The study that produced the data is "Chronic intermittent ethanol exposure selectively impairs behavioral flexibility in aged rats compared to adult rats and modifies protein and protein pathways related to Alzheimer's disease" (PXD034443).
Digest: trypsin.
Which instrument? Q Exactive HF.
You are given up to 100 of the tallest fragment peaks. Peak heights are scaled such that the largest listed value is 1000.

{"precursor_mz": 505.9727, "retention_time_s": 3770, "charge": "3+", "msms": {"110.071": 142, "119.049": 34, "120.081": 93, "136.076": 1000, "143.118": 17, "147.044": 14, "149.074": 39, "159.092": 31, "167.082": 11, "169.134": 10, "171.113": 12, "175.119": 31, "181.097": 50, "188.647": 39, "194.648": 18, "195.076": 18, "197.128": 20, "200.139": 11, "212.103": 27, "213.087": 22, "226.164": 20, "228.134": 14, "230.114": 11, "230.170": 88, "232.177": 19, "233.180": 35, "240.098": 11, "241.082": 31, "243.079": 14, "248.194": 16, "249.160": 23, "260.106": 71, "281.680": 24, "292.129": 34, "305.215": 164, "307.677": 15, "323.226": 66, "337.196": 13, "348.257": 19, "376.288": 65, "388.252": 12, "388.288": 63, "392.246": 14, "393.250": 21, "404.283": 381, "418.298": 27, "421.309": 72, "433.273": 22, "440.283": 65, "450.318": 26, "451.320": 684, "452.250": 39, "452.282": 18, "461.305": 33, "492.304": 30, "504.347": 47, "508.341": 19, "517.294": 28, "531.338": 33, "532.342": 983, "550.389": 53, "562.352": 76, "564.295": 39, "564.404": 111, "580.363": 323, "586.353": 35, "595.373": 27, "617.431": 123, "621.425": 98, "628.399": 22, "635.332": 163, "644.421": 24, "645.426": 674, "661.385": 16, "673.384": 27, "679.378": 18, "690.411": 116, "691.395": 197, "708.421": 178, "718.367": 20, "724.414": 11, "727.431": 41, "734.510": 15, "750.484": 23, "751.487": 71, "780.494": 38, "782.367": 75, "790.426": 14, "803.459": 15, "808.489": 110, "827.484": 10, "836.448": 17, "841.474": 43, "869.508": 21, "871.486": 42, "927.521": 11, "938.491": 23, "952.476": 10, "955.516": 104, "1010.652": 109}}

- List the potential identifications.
  (tmtpro)-VQLYQEK(tmtpro) 99%

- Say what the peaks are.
  136.076  immonium Y
226.164  y1^2
281.680  y2-H2O^2
292.129  int(YQ)
305.215  tag ion
376.288  a1
404.283  b1
451.320  y1
504.347  a2
532.342  b2
562.352  y2-H2O
580.363  y2
617.431  a3
628.399  b3-NH3
645.426  b3
690.411  y3-H2O
691.395  y3-NH3
708.421  y3
780.494  a4
808.489  b4
871.486  y4